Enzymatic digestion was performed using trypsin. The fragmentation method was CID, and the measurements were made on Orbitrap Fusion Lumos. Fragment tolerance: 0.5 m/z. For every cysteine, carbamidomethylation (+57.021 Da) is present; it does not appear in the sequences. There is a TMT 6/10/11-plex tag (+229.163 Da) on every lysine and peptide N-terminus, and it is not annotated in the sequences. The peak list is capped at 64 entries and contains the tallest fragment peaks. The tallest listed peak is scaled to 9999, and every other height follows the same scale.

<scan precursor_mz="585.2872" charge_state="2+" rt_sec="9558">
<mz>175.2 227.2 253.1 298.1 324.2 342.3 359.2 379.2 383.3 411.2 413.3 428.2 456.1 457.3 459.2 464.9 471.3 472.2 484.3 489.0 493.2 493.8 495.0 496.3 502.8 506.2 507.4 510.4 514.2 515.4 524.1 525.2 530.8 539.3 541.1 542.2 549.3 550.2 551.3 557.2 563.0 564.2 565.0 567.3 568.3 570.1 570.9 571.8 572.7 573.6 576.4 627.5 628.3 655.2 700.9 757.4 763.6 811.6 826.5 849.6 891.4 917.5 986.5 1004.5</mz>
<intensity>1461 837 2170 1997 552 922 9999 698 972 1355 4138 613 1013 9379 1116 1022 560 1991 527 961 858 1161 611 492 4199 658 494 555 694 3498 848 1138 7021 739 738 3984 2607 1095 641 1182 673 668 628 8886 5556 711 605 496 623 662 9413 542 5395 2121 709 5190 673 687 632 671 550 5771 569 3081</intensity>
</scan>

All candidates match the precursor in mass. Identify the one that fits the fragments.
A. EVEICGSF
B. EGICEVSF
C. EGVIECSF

C

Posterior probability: 0.99
Marked peaks: 359.2 -> b(1); 576.4 -> parent-H2O^2; 917.5 -> b(6); 628.3 -> b(4); 757.4 -> b(5); 413.3 -> y(3); 542.2 -> y(4); 515.4 -> b(3); 1004.5 -> b(7); 253.1 -> y(2); 655.2 -> y(5); 524.1 -> y(4)-H2O; 986.5 -> b(7)-H2O